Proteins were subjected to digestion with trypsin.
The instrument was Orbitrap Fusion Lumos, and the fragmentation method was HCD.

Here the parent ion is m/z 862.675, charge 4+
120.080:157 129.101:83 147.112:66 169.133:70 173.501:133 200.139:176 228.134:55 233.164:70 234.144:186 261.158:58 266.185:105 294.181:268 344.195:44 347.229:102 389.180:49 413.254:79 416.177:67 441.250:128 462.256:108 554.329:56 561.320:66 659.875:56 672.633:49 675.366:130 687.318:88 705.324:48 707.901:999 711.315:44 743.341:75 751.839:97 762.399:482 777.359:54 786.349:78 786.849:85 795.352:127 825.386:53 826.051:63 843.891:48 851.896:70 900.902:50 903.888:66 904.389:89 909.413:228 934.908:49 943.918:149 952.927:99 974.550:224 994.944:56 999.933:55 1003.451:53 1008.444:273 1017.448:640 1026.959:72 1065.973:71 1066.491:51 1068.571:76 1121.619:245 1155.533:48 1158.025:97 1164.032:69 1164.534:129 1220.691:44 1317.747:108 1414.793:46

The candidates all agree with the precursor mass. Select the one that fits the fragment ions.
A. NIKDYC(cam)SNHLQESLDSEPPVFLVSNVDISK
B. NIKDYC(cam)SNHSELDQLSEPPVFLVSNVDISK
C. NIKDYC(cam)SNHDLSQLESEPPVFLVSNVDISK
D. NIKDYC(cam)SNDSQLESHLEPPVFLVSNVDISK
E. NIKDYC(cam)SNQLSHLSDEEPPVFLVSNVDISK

The answer is A. Match counts for b and y ions: 25 for A, 21 for B, 21 for C, 20 for D and 20 for E.

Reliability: confident
Identified fragments: 120.080: imm. F; 129.101: y1-H2O; 147.112: y1; 200.139: a2; 228.134: b2; 233.164: int. FL-CO; 234.144: y2; 261.158: int. FL; 294.181: int. PPV; 344.195: int. PVF; 347.229: y3; 416.177: int. SNVD; 441.250: int. PPVF; 462.256: y4; 561.320: y5; 675.366: y6; 687.318: b11²⁺; 707.901: y13²⁺; 743.341: b19³⁺; 751.839: b12²⁺; 762.399: y7; 786.349: b13-H2O²⁺; 786.849: b13-H2O²⁺+i; 795.352: b13²⁺; 825.386: b21³⁺; 851.896: b14²⁺; 900.902: b15-NH3²⁺; 909.413: b15²⁺; 943.918: b16-H2O²⁺; 952.927: b16²⁺; 974.550: y9; 1008.444: b17-H2O²⁺; 1017.448: b17²⁺; 1065.973: b18²⁺; 1121.619: y10; 1164.032: b20²⁺; 1164.534: b20²⁺+i; 1220.691: y11; 1317.747: y12; 1414.793: y13